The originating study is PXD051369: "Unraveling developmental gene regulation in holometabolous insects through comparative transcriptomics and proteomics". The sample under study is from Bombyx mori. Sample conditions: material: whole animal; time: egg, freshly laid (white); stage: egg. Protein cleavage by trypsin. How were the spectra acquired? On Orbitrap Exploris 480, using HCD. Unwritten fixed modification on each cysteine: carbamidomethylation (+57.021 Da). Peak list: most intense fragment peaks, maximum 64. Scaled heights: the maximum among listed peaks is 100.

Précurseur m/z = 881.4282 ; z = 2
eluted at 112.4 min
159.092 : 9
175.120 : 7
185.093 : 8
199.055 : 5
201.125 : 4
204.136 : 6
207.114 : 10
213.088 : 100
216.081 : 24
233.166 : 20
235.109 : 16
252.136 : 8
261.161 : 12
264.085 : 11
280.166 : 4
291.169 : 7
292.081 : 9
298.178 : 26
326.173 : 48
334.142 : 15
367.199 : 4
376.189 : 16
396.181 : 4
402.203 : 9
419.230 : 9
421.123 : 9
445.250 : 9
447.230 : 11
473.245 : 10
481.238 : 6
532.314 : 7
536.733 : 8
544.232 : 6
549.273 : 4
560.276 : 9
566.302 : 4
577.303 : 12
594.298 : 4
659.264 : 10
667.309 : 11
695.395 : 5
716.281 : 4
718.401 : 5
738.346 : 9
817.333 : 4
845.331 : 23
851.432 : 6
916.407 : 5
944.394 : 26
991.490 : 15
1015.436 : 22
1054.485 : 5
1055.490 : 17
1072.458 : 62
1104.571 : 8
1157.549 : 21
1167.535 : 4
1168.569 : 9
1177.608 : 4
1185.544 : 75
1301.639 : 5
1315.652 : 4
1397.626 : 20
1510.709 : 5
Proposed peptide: LFDAFIGM[+15.9949]LAGENYGK
Probability: 90%
Elemental formula: C81H120N18O24S
Error: -1.4 ppm
Intensity explained: 20%
Bonds covered: 11 of 15
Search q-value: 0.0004
Protein match: Prostaglandin reductase 1 (778466, Q1HPR4)
Position in protein: 315-330
Taxon: Bombyx mori
Precursor neutral mass: 1760.842 Da
Fragment annotation: 233.166 a2, 1055.490 y10, 376.189 b3, 991.490 y10-CH4SO, 261.161 b2, 667.309 y6, 447.230 b4, 419.230 a4, 738.346 y7, 1168.569 y11, 1104.571 y11-CH4SO, 204.136 y2, 481.238 y4, 851.432 y8, 566.302 a5, 594.298 b5, 367.199 y3, 1315.652 y12